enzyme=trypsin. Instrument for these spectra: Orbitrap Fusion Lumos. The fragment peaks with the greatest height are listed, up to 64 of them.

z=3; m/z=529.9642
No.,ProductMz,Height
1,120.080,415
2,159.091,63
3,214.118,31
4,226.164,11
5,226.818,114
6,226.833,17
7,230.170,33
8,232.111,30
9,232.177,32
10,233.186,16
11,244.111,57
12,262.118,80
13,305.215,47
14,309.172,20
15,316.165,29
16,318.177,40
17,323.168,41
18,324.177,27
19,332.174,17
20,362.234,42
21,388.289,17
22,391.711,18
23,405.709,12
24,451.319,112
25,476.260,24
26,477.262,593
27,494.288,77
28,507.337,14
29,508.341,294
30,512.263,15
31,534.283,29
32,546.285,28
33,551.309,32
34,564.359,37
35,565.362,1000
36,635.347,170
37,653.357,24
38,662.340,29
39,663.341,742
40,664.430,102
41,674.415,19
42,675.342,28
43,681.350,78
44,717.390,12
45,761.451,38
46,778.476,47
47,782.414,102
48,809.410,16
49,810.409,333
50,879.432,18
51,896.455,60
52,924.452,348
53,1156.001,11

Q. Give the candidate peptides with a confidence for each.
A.
1. [TMTpro]-GDWFNVGGK[TMTpro]	99%

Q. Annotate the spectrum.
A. 451.319 y1, 226.164 y1^2, 508.341 y2, 565.362 y3, 664.430 y4, 778.476 y5, 362.234 b1, 477.262 b2, 663.341 b3, 810.409 b4, 924.452 b5, 761.451 y5-NH3, 635.347 a3, 782.414 a4, 896.455 a5, 214.118 int. NV, 262.118 int. FN, 120.080 F immonium, 159.091 W immonium, 305.215 intact tag

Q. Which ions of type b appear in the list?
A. b1, b2, b3, b4 and b5.

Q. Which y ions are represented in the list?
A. y1, y2, y3, y4 and y5.

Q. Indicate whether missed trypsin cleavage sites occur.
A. No, none.